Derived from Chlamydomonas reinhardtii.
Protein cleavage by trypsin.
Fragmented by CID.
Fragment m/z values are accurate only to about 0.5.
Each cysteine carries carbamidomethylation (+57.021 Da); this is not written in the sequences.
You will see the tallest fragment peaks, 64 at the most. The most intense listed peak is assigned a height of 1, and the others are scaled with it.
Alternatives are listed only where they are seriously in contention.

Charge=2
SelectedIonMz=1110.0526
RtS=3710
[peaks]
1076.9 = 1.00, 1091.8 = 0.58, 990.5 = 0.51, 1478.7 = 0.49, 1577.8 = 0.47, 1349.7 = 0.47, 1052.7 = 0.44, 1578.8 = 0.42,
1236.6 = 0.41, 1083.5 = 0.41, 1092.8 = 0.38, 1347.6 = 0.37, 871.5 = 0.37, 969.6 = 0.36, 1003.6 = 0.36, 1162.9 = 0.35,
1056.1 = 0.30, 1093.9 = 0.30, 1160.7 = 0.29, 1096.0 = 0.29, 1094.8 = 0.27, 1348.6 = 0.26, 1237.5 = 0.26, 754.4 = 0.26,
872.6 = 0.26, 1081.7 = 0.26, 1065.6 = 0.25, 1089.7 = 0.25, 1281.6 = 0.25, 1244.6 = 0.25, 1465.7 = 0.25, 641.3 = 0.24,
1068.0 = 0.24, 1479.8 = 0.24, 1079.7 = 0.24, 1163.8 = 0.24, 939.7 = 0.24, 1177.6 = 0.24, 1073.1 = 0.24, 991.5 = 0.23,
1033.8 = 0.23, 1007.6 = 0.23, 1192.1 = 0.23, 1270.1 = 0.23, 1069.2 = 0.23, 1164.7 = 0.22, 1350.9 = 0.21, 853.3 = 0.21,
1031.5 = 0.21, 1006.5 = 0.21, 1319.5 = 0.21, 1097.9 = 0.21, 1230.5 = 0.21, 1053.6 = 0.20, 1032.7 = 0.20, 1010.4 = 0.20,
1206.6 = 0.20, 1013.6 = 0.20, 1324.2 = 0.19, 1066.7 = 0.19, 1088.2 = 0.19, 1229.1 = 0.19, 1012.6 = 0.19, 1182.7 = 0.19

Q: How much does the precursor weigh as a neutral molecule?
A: That works out to 2218.091 Da: (m/z − 1.00728) × 2.

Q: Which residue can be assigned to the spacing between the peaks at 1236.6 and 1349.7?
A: Peak-to-peak difference 113.1; matches leucine or isoleucine (L/I), residue mass 113.1.

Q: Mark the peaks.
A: 641.3 is y5+, 754.4 is y6+, 990.5 is y8+, 1236.6 is y10+, 1349.7 is y11+, 1478.7 is y12+, 1577.8 is y13+, 1052.7 is y18++, 1465.7 is b13+, 991.5 is y8+ M+1, 1237.5 is y10+ M+1, 1350.9 is y11+ M+1, 1479.8 is y12+ M+1

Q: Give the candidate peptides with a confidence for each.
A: DVSIQVVELMDHVLSTYDR
Estimated probability: 0.99

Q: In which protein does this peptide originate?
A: NADH:ubiquinone reductase (non-electrogenic) (CHLRE_19g750547v5, A0A2K3CNE3), residues 278 to 296.

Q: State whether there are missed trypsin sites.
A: The peptide contains none.